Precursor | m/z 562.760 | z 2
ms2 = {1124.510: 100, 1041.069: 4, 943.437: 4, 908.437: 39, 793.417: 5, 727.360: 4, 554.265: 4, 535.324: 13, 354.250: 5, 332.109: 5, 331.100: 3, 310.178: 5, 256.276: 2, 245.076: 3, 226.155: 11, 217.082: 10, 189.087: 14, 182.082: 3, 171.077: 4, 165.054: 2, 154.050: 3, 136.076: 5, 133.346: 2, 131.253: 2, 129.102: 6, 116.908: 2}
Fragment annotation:
* 182.082 = y1+
* 310.178 = y2+
* 535.324 = y4+
* 793.417 = y6+
* 908.437 = y7+
* 217.082 = b2+
* 332.109 = b3+
* 943.437 = b8+
* 189.087 = a2+
* 1124.510 = prec+
* 354.250 = int(PKK)
* 136.076 = immonium Y
Candidates:
#1 SEDEEPKKY (0.99)
Modified residues: none
Matched intensity: 80%
Backbone bonds with an ion: 5 of 8
Protein: F-BAR domain only protein 2 (FCHO2, Q0JRZ9)
Organism: Homo sapiens
Precursor neutral mass: 1123.505 Da
Order taken from the database: S1-E2, P6-K7

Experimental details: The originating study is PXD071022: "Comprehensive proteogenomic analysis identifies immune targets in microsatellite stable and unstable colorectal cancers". The sample was sourced from Homo sapiens. The sample: material: primary tumor tissue (large intestine); clinical group: colorectal adenocarcinoma; extract: HLA class I peptides (W6/32 immunoprecipitation). Peptides analyzed as is, no protease digest. Measurements were performed with Orbitrap Ascend as the instrument.